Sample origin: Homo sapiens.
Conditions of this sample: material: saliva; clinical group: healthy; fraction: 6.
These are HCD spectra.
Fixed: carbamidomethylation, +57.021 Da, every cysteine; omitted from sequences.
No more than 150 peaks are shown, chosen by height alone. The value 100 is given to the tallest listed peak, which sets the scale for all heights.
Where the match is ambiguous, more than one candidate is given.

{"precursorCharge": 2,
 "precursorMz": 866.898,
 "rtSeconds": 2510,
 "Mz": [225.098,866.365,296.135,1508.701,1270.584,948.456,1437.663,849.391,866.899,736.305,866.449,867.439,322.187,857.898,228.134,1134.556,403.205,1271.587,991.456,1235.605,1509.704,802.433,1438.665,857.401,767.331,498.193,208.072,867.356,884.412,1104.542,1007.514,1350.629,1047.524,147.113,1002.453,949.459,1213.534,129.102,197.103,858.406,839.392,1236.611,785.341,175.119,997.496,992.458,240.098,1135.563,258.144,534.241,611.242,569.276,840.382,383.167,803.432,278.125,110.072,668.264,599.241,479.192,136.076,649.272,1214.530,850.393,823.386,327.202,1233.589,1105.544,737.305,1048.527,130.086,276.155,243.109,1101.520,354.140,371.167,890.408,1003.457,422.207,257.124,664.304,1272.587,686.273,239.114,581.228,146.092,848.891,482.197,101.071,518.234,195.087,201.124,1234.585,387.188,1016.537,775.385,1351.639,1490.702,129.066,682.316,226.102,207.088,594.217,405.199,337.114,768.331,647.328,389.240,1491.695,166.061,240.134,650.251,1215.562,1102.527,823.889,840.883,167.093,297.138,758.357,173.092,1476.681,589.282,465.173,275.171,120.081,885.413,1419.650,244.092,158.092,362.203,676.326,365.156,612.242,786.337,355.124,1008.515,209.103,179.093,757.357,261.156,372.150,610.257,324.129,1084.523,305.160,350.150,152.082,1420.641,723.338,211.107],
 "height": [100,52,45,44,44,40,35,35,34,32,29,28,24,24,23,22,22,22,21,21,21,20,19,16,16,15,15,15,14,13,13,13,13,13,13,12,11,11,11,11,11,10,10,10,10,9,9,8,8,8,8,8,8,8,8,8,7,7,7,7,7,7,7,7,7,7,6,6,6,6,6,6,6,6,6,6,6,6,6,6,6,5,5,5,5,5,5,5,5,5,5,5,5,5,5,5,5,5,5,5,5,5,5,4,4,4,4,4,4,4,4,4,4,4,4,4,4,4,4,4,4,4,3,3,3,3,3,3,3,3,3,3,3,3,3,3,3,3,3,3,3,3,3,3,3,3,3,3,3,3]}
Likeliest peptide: SHASDTSVVLSMDNNR
Estimated probability: 99%
Not ruled out: none close
Mods: none
Molecular formula: C68H113N23O28S
Theoretical neutral mass: 1731.7846 Da
Bonds covered: 14 of 15
Protein match: Keratin, type II cytoskeletal 2 oral (KRT76, Q01546)
Precursor neutral mass: 1731.781 Da
Peak identities:
y1	175.12
y3	403.21
y4	518.23
y5	649.27
y6	736.31
y7	849.39
y8	948.46
y9	1047.52
y10	1134.56
y11	1235.61
y12	1350.63
y13	1437.66
y14	1508.70
y15²⁺	823.39
b2	225.10
b3	296.14
b4	383.17
b5	498.19
b6	599.24
b7	686.27
b8	785.34
b9	884.41
b10	997.50
b11	1084.52
b12	1215.56
y1-NH3	158.09
y13-H2O	1419.65
y14-H2O	1490.70
b2-H2O	207.09
b3-H2O	278.13
b4-H2O	365.16
b6-H2O	581.23
b7-H2O	668.26
b8-H2O	767.33
a2	197.10
precursor-H2O²⁺	857.90
precursor²⁺	866.90
LS internal	201.12
HA internal	209.10
immonium H	110.07
b2 M+1	226.10
b3 M+1	297.14
y6 M+1	737.31
b8-H2O M+1	768.33
y15²⁺ M+1	823.89
y7 M+1	850.39
precursor-H2O²⁺ M+1	858.41
b9 M+1	885.41
y8 M+1	949.46
y9 M+1	1048.53
y10 M+1	1135.56
y11 M+1	1236.61
y12 M+1	1351.64
y13-H2O M+1	1420.64
y13 M+1	1438.67
y14-H2O M+1	1491.70
y14 M+1	1509.70